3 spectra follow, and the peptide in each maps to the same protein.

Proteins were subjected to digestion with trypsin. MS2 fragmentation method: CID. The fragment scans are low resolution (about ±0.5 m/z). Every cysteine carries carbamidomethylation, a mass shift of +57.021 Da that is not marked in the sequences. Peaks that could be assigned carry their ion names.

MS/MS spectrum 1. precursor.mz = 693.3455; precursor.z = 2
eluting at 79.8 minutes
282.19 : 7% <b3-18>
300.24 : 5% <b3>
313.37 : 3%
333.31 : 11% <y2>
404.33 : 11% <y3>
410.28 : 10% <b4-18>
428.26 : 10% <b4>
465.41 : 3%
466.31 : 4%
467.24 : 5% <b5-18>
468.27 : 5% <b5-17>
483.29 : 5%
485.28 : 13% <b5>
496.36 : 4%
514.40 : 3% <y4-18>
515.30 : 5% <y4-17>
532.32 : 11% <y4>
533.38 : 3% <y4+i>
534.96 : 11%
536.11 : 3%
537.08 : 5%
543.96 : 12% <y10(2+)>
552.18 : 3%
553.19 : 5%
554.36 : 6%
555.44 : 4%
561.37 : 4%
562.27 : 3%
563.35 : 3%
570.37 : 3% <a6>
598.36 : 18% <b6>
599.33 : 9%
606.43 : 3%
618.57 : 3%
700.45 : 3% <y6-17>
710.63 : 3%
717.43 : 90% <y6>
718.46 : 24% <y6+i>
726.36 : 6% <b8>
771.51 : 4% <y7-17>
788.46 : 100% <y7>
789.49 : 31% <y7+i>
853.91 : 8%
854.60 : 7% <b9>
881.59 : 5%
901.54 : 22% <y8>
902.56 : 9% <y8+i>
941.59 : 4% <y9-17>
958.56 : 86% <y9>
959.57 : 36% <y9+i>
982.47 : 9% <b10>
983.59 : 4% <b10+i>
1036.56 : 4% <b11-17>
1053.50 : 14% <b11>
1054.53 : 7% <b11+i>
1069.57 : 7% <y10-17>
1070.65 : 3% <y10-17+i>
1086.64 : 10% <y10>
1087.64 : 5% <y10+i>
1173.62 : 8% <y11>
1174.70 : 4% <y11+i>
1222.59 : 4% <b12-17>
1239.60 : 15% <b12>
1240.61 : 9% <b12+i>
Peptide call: DPSQGLAGQQAWK, 99%

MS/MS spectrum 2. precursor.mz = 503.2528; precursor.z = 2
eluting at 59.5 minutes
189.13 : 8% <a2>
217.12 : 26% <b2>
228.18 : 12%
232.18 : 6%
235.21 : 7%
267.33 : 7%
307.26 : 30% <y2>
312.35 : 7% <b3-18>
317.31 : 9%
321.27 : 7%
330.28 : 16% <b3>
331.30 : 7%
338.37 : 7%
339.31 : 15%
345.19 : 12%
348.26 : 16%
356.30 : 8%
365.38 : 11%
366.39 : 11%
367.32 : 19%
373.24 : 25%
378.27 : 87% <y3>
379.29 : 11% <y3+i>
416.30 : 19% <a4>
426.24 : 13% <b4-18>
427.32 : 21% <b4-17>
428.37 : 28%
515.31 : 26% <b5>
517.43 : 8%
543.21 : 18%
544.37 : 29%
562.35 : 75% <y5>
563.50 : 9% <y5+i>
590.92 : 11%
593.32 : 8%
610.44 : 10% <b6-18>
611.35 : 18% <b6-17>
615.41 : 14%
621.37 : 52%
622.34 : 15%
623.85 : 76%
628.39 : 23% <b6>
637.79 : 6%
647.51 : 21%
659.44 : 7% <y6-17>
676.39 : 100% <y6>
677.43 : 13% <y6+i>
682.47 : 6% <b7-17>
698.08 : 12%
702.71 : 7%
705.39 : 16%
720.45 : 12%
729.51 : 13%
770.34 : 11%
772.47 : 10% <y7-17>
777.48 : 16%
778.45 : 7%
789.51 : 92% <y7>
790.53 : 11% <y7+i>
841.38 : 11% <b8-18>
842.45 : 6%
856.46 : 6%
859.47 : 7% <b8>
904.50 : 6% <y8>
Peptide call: TDLNAIACK, 90%

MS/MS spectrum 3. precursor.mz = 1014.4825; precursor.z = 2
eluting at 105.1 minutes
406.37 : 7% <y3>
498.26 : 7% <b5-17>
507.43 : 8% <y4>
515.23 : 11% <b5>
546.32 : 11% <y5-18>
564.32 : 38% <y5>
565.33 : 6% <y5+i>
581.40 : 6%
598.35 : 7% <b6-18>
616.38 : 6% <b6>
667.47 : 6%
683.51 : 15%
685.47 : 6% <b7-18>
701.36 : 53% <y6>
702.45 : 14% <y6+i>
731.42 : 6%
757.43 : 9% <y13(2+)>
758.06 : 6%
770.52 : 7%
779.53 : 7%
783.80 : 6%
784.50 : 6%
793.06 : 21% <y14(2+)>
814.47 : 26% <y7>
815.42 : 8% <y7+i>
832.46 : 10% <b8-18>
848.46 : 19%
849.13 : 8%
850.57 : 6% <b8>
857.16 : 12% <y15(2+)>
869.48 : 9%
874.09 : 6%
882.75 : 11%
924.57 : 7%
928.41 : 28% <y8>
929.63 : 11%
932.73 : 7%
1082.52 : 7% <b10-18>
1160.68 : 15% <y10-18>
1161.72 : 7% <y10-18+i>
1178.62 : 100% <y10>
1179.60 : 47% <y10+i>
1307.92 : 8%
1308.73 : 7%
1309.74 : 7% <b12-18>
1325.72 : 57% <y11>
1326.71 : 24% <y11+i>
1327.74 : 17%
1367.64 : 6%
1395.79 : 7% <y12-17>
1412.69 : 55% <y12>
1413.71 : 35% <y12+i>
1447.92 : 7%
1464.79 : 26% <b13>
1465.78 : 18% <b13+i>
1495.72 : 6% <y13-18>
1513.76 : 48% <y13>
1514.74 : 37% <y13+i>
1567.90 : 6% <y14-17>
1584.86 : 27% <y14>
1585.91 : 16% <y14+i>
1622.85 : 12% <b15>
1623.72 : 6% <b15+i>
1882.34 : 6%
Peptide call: DLSQATSFYSNLHGTCVK, 99%

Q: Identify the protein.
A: Uncharacterized protein (Bd0149, Q6MRD8, Bdellovibrio bacteriovorus).

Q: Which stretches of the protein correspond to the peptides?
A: DLSQATSFYSNLHGTCVK (87-104), TDLNAIACK (189-197), DPSQGLAGQQAWK (445-457).

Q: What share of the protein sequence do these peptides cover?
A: In residues: 40 of 486, or 8%.